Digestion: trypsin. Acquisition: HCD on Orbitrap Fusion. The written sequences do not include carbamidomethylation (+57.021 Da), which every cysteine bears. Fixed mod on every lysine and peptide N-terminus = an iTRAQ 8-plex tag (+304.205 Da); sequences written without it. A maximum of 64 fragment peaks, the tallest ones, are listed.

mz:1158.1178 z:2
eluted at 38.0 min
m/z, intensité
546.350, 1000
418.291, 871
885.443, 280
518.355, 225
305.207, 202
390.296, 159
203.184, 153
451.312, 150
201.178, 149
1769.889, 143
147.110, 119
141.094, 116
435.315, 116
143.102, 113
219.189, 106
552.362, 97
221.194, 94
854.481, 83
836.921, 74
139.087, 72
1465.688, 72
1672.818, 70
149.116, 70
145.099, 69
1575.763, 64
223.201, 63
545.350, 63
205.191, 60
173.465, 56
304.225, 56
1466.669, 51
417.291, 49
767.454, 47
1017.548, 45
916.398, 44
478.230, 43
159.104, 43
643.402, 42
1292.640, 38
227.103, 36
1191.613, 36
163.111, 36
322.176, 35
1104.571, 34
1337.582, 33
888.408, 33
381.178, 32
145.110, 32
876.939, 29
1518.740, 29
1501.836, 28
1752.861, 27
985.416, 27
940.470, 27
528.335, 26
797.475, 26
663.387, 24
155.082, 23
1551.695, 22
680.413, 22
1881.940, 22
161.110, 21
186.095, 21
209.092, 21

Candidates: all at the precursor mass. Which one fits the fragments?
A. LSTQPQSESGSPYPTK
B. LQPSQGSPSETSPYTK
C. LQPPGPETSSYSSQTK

Best fit: C
Matched b and y ions: 3 for A, 9 for B and 19 for C.

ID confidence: 99%
Peak labels: 155.08 is int(PG); 209.09 is int(PE-H2O); 227.10 is int(PE); 390.30 is a1; 418.29 is b1; 451.31 is y1; 518.36 is a2; 528.34 is b2-H2O; 546.35 is b2; 552.36 is y2; 643.40 is b3; 663.39 is y3-NH3; 680.41 is y3; 767.45 is y4; 797.48 is b5; 836.92 is y13²⁺; 854.48 is y5; 876.94 is y14-NH3²⁺; 885.44 is y14²⁺; 940.47 is y15-H2O²⁺; 1017.55 is y6; 1104.57 is y7; 1191.61 is y8; 1292.64 is y9; 1518.74 is y11; 1575.76 is y12; 1672.82 is y13; 1752.86 is y14-NH3; 1769.89 is y14